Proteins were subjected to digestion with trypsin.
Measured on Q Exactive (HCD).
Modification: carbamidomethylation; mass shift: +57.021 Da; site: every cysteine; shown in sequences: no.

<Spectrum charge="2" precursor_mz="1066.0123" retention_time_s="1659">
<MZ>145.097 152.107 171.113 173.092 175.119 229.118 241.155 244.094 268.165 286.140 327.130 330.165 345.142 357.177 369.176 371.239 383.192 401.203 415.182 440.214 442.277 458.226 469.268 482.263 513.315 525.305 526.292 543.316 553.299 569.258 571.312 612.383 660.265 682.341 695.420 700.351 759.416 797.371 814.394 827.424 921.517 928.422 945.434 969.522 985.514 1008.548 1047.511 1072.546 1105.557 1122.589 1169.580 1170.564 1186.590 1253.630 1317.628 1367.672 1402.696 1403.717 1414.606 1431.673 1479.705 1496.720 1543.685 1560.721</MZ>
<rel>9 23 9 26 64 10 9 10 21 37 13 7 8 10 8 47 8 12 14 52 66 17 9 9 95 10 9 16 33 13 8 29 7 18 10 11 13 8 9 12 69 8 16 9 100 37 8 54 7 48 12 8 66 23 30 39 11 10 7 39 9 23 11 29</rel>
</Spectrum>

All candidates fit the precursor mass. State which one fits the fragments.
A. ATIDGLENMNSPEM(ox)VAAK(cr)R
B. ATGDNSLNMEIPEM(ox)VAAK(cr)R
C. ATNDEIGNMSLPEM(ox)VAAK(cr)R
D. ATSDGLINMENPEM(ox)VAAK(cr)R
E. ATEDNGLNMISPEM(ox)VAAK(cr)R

A, sequence ATIDGLENMNSPEM(ox)VAAK(cr)R.

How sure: near certain, 99%
Peak assignments: 985.51 is y8; 513.32 is y4; 921.52 is y8-CH4SO; 1186.59 is y10; 442.28 is y3; 175.12 is y1; 1072.55 is y9; 440.21 is b5-H2O; 1122.59 is y10-CH4SO; 371.24 is y2; 1367.67 is y12-CH4SO; 1431.67 is y12; 286.14 is internal IDG; 1008.55 is y9-CH4SO; 553.30 is b6-H2O; 1317.63 is y11; 612.38 is y5; 1560.72 is y13; 173.09 is b2; 1496.72 is y13-CH4SO; 1253.63 is y11-CH4SO; 268.17 is b3-H2O; 682.34 is b7-H2O; 458.23 is b5; 543.32 is a6; 945.43 is b9; 415.18 is internal DGLE; 759.42 is y6; 401.20 is b4; 1543.69 is y13-NH3; 700.35 is b7; 357.18 is internal LEN; 244.09 is internal EN; 695.42 is y6-CH4SO; 229.12 is internal ID; 171.11 is internal GL; 814.39 is b8; 145.10 is a2; 383.19 is b4-H2O; 571.31 is b6; 797.37 is b8-NH3; 330.17 is internal TID